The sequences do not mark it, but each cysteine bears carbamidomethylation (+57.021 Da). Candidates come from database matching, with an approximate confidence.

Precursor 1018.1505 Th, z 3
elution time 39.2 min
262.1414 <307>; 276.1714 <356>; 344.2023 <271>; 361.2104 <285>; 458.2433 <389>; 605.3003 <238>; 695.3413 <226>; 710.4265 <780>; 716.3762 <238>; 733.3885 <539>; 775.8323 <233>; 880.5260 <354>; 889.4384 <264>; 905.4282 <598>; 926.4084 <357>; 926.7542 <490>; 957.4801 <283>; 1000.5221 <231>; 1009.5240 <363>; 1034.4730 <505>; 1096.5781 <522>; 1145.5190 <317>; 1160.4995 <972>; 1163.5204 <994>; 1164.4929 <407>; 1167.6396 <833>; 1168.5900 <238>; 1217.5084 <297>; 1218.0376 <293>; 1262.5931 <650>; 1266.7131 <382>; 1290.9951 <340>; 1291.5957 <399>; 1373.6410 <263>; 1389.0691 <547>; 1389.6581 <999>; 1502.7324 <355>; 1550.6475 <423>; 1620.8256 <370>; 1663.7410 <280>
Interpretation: KFPVFNPATEEELCQVEEGDKEDVDK
Conf.: fairly confident
Also possible: n/a
PTMs: only the fixed ones; Elemental formula: C132H202N32O49S; Calculated mass: 3051.4019 Da; Precursor mass error: +9.1 ppm; Intensity explained: 48%; Bond coverage: 11 of 25; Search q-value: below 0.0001; Protein match: Aldehyde dehydrogenase 1A1 (ALDH1A1, P00352); Residues: 37-62; Neutral mass: 3051.430 Da; Stretches of unproven order: K1-F2, P3-F5, P7-E12, C14-Q15, G19-D23, D25-K26
Identified fragments: 262.1414 -> y2 +DK; 361.2104 -> y3 +V; 905.4282 -> y8; 1034.4730 -> y9 +E; 1163.5204 -> y10 +E; 1262.5931 -> y11 +V; 1550.6475 -> y13 +CQ; 775.8323 -> y13^2+; 1663.7410 -> y14 +L; 1160.4995 -> y20^2+; 1217.5084 -> y21^2+ +N; 276.1714 -> b2 +KF; 733.3885 -> b6; 1389.6581 -> b12; 695.3413 -> b12^2+; 1502.7324 -> b13 +L; 716.3762 -> b6-NH3

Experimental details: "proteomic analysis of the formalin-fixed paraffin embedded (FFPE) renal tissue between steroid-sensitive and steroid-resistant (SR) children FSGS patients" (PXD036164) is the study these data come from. Sample species: Homo sapiens. The proteins had been digested by trypsin. Measured on Q Exactive HF (HCD).